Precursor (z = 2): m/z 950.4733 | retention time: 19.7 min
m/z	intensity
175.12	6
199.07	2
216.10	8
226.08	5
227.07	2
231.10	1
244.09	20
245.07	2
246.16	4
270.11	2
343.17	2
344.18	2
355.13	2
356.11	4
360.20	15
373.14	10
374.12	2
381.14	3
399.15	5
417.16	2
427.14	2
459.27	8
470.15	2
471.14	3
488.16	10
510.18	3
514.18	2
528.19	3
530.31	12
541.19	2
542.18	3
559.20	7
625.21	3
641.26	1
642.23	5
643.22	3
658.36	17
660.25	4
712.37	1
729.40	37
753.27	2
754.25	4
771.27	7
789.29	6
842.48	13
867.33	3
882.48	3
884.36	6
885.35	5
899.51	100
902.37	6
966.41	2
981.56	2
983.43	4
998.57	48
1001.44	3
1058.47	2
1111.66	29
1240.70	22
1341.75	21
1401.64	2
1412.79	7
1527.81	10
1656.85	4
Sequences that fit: {"NEEDATELVGLAQAVNAR": "very high"}
Precursor error: -0.7 ppm
Bonds covered: 16 of 17
Protein's organism: Mus musculus
Observed mass: 1898.932 Da
Order not fixed by the main ion series: N1-E2
Matched peaks: {"175.12": "y1", "216.10": "a2", "226.08": "b2-H2O", "227.07": "b2-NH3", "231.10": "internal TE", "244.09": "b2", "245.07": "internal ED", "246.16": "y2", "343.17": "y3-NH3", "344.18": "internal TEL", "355.13": "b3-H2O", "356.11": "b3-NH3", "360.20": "y3", "373.14": "b3", "374.12": "internal EED", "417.16": "internal EDAT", "459.27": "y4", "470.15": "b4-H2O", "471.14": "b4-NH3", "488.16": "b4", "530.31": "y5", "541.19": "b5-H2O", "542.18": "b5-NH3", "559.20": "b5", "642.23": "b6-H2O", "643.22": "b6-NH3", "658.36": "y6", "660.25": "b6", "712.37": "y7-NH3", "729.40": "y7", "771.27": "b7-H2O", "789.29": "b7", "842.48": "y8", "882.48": "y9-NH3", "884.36": "b8-H2O", "885.35": "b8-NH3", "899.51": "y9", "902.37": "b8", "983.43": "b9-H2O", "998.57": "y10", "1001.44": "b9", "1058.47": "b10", "1111.66": "y11", "1240.70": "y12", "1341.75": "y13", "1412.79": "y14", "1527.81": "y15", "1656.85": "y16"}

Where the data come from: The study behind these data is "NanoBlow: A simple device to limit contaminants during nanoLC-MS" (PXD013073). The sample comes from Mus musculus. Conditions of this sample: material: brain tryptic digest; dose: 500 ng peptide injected. Digestion protease: trypsin. The instrument in this experiment was Q Exactive; ions were fragmented by HCD.